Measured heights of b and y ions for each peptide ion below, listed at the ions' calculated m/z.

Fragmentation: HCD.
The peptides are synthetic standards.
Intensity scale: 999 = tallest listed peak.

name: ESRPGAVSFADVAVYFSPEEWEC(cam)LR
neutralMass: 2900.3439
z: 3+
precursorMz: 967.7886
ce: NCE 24
peaks:
  - [175.119, 80, "y_1"]
  - [288.203, 30, "y_2"]
  - [373.183, 30, "b_3"]
  - [448.234, 100, "y_3"]
  - [501.754, 20, "b_10^2+"]
  - [559.267, 170, "b_11^2+"]
  - [559.750, 430, "y_8^2+"]
  - [577.276, 110, "y_4"]
  - [603.266, 170, "y_9^2+"]
  - [608.801, 310, "b_12^2+"]
  - [644.320, 719, "b_13^2+"]
  - [676.801, 40, "y_10^2+"]
  - [693.854, 430, "b_14^2+"]
  - [697.363, 80, "b_7"]
  - [758.332, 100, "y_11^2+"]
  - [763.356, 120, "y_5"]
  - [775.386, 280, "b_15^2+"]
  - [784.395, 30, "b_8"]
  - [807.867, 40, "y_12^2+"]
  - [843.385, 80, "y_13^2+"]
  - [848.920, 110, "b_16^2+"]
  - [892.436, 180, "b_17^2+"]
  - [892.919, 200, "y_14^2+"]
  - [931.463, 40, "b_9"]
  - [940.963, 20, "b_18^2+"]
  - [1002.500, 40, "b_10"]
  - [1021.441, 60, "y_7"]
  - [1117.527, 150, "b_11"]
  - [1118.494, 999, "y_8"]
  - [1205.526, 709, "y_9"]
  - [1216.596, 60, "b_12"]
  - [1287.633, 180, "b_13"]
  - [1352.594, 410, "y_10"]
  - [1386.701, 220, "b_14"]
  - [1515.657, 310, "y_11"]
  - [1549.765, 70, "b_15"]
  - [1614.726, 70, "y_12"]
  - [1685.763, 30, "y_13"]
  - [1696.833, 30, "b_16"]
  - [1783.865, 30, "b_17"]

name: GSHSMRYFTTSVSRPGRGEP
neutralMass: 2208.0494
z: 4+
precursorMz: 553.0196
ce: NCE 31
peaks:
  - [145.061, 30, "b_2"]
  - [282.120, 121, "b_3"]
  - [328.650, 61, "b_6^2+"]
  - [369.152, 40, "b_4"]
  - [384.709, 40, "y_7^2+"]
  - [410.182, 61, "b_7^2+"]
  - [428.225, 71, "y_8^2+"]
  - [458.236, 30, "y_4"]
  - [477.759, 91, "y_9^2+"]
  - [483.716, 91, "b_8^2+"]
  - [521.275, 252, "y_10^2+"]
  - [534.240, 131, "b_9^2+"]
  - [570.629, 40, "y_15^3+"]
  - [571.799, 282, "y_11^2+"]
  - [584.614, 10, "b_16^3+"]
  - [584.764, 40, "b_10^2+"]
  - [612.310, 10, "y_6"]
  - [614.309, 212, "y_16^3+"]
  - [622.323, 262, "y_12^2+"]
  - [628.280, 50, "b_11^2+"]
  - [643.320, 999, "y_17^3+"]
  - [677.814, 20, "b_12^2+"]
  - [689.006, 182, "y_18^3+"]
  - [695.857, 50, "y_13^2+"]
  - [721.330, 20, "b_13^2+"]
  - [777.389, 40, "y_14^2+"]
  - [819.357, 10, "b_7"]
  - [855.440, 10, "y_15^2+"]
  - [966.425, 20, "b_8"]

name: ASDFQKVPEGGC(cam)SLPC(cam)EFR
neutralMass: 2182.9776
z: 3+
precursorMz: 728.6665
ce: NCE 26
peaks:
  - [159.076, 30, "b_2"]
  - [175.119, 40, "y_1"]
  - [274.103, 60, "b_3"]
  - [322.187, 40, "y_2"]
  - [354.660, 270, "y_5^2+"]
  - [411.202, 30, "y_6^2+"]
  - [421.172, 30, "b_4"]
  - [549.230, 40, "b_5"]
  - [558.770, 10, "b_11^2+"]
  - [611.261, 40, "y_4"]
  - [638.785, 30, "b_12^2+"]
  - [677.325, 40, "b_6"]
  - [682.301, 70, "b_13^2+"]
  - [704.803, 290, "y_12^2+"]
  - [708.313, 999, "y_5"]
  - [738.843, 40, "b_14^2+"]
  - [754.337, 40, "y_13^2+"]
  - [776.394, 280, "b_7"]
  - [818.385, 100, "y_14^2+"]
  - [821.397, 90, "y_6"]
  - [882.414, 60, "y_15^2+"]
  - [908.429, 170, "y_7"]
  - [955.948, 70, "y_16^2+"]
  - [1002.489, 30, "b_9"]
  - [1013.461, 60, "y_17^2+"]
  - [1068.460, 30, "y_8"]
  - [1116.532, 40, "b_11"]
  - [1182.503, 40, "y_10"]
  - [1363.595, 10, "b_13"]
  - [1408.598, 30, "y_12"]
  - [1476.679, 30, "b_14"]

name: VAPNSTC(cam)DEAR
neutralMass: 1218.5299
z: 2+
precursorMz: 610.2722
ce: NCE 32
peaks:
  - [171.113, 60, "b_2"]
  - [175.119, 30, "y_1"]
  - [246.156, 40, "y_2"]
  - [375.199, 70, "y_3"]
  - [476.693, 10, "y_8^2+"]
  - [490.226, 40, "y_4"]
  - [525.219, 999, "y_9^2+"]
  - [560.738, 60, "y_10^2+"]
  - [650.256, 140, "y_5"]
  - [751.304, 130, "y_6"]
  - [838.336, 340, "y_7"]
  - [952.379, 270, "y_8"]
  - [1049.432, 210, "y_9"]
  - [1120.469, 10, "y_10"]